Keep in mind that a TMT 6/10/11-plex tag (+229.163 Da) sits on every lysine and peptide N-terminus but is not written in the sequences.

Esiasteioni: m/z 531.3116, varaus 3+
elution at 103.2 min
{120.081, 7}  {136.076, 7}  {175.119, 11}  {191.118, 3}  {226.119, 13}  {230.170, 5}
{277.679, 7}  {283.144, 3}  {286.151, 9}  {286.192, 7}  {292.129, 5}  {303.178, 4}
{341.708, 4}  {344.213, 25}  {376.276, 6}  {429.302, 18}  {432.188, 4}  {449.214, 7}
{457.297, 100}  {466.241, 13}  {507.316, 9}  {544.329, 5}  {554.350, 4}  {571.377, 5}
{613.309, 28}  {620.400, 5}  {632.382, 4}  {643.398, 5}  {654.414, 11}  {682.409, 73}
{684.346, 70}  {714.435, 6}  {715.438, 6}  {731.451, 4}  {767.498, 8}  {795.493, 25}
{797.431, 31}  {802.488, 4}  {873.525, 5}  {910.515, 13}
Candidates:
* NIPQLIAFYQR (very high, 99%)
Modified residues: only the fixed ones; Calculated mass: 1590.9085 Da; Mass error: +2.8 ppm; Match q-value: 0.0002; Neutral mass: 1590.913 Da; Order taken from the database: none
Peaks accounted for:
{120.081, 7} [imm(F)]  {136.076, 7} [imm(Y)]  {175.119, 11} [y1]  {191.118, 3} [?]  {226.119, 13} [internal-PQ]  {230.170, 5} [intact tag]
{277.679, 7} [?]  {283.144, 3} [?]  {286.151, 9} [y2-17]  {286.192, 7} [?]  {292.129, 5} [internal-YQ]  {303.178, 4} [y2]
{341.708, 4} [?]  {344.213, 25} [b1]  {376.276, 6} [?]  {429.302, 18} [a2]  {432.188, 4} [?]  {449.214, 7} [y3-17]
{457.297, 100} [b2]  {466.241, 13} [y3]  {507.316, 9} [?]  {544.329, 5} [?]  {554.350, 4} [b3]  {571.377, 5} [?]
{613.309, 28} [y4]  {620.400, 5} [?]  {632.382, 4} [?]  {643.398, 5} [?]  {654.414, 11} [a4]  {682.409, 73} [b4]
{684.346, 70} [y5]  {714.435, 6} [?]  {715.438, 6} [?]  {731.451, 4} [?]  {767.498, 8} [a5]  {795.493, 25} [b5]
{797.431, 31} [y6]  {802.488, 4} [?]  {873.525, 5} [?]  {910.515, 13} [y7]

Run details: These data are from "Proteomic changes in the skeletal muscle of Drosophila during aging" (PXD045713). Origin (species): Drosophila melanogaster. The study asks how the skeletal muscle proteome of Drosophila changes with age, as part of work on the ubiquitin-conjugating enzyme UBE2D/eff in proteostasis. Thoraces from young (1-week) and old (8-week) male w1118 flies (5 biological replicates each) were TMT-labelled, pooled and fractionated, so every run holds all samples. Experimental condition: run type: fraction series; strain: w1118; material: thorax (skeletal muscle), male; mixed conditions: age 1 week and 8 weeks; fraction: 15. Enzyme used for proteolysis: trypsin. Instrument: Orbitrap Fusion; fragmentation: HCD.